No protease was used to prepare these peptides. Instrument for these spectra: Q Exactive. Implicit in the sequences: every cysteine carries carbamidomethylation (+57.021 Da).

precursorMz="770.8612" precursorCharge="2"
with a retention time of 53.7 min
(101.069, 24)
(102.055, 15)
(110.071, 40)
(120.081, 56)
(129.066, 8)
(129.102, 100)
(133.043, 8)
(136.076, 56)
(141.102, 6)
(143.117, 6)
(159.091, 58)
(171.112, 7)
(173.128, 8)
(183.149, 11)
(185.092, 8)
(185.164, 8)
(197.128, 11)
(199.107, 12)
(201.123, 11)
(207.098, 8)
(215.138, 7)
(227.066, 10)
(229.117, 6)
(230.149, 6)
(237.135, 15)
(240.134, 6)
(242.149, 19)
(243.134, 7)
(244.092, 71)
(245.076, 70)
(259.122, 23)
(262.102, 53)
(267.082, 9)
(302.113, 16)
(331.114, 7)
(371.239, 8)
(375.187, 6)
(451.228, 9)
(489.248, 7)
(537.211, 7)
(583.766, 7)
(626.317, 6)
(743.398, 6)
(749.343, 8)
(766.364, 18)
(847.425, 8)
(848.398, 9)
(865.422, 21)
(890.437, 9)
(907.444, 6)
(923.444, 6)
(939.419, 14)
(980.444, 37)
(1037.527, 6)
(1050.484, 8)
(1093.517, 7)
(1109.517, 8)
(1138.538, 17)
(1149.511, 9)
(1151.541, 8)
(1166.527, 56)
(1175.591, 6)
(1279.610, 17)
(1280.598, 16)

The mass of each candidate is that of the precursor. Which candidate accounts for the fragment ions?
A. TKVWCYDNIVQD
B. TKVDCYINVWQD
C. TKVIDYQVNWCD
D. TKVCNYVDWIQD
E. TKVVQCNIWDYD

(D)
How many b and y ions match? 3 for A, 4 for B, 1 for C, 9 for D and 1 for E.

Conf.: very strong, 98%
Matched peaks:
101.069 → Imm-Q
133.043 → Imm-C(cam)
136.076 → Imm-Y
159.091 → Imm-W
230.149 → b2
242.149 → int IQ
244.092 → y2-H2O
245.076 → y2-NH3
262.102 → y2
302.113 → int DW
375.187 → y3
489.248 → b4
537.211 → int VCNY
583.766 → b9++
848.398 → b7-NH3
865.422 → b7
980.444 → b8
1138.538 → a9
1166.527 → b9
1279.610 → b10